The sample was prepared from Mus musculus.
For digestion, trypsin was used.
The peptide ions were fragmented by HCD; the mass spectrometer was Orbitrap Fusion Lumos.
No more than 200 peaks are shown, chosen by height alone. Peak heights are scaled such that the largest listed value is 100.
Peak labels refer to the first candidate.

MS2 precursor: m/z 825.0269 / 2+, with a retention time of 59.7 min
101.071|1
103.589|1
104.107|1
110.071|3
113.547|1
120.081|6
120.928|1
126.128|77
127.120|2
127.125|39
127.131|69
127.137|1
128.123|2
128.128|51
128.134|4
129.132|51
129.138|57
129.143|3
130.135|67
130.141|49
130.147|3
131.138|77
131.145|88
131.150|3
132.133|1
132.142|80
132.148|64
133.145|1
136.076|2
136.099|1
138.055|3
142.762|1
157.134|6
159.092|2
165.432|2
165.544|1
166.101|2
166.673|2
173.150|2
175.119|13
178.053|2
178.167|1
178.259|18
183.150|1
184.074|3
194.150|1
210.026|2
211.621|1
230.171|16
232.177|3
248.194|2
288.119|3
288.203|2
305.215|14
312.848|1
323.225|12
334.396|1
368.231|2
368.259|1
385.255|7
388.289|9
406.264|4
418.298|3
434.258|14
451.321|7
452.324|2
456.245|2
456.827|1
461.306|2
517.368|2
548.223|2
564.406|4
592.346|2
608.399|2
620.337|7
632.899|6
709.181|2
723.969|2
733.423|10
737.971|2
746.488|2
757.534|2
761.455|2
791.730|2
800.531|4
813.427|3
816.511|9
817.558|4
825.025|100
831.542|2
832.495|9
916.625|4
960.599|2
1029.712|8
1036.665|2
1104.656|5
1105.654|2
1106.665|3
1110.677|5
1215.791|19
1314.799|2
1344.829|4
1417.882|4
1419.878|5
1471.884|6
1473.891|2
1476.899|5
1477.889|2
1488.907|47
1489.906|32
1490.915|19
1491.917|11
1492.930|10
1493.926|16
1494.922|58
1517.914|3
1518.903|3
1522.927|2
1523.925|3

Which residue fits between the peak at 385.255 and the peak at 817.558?
Subtraction gives 432.303, which matches the residue mass of lysine (K) with a TMTpro tag (432.302).

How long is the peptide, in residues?
8 residues.

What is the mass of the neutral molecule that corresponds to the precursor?
First m/z − 1.00728, then × 2: 1648.039 Da.

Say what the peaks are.
175.119 y1+; 288.203 y2+; 385.255 y3+; 817.558 y4+; 916.625 y5+; 1029.712 y6+; 1215.791 y7+; 608.399 y7++; 434.258 b1+; 620.337 b2+; 733.423 b3+; 832.495 b4+; 632.899 b5++; 737.971 b7++; 368.231 y3-NH3+; 800.531 y4-NH3+; 1344.829 b6-NH3+; 406.264 a1+; 592.346 a2+; 816.511 prec-NH3++; 825.025 prec++; 831.542 int. WLVK[TMTpro]; 159.092 imm(W); 305.215 whole tag; 126.128 reporter ion; 127.120 reporter ion; 127.125 reporter ion; 127.131 reporter ion; 127.137 reporter ion; 128.123 reporter ion; 128.128 reporter ion; 128.134 reporter ion; 129.132 reporter ion; 129.138 reporter ion; 129.143 reporter ion; 130.135 reporter ion; 130.141 reporter ion; 130.147 reporter ion; 131.138 reporter ion; 131.145 reporter ion; 131.150 reporter ion; 132.133 reporter ion; 132.142 reporter ion; 132.148 reporter ion; 133.145 reporter ion

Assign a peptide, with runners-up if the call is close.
{"[TMTpro]-EWLVK[TMTpro]PIR": "99%"}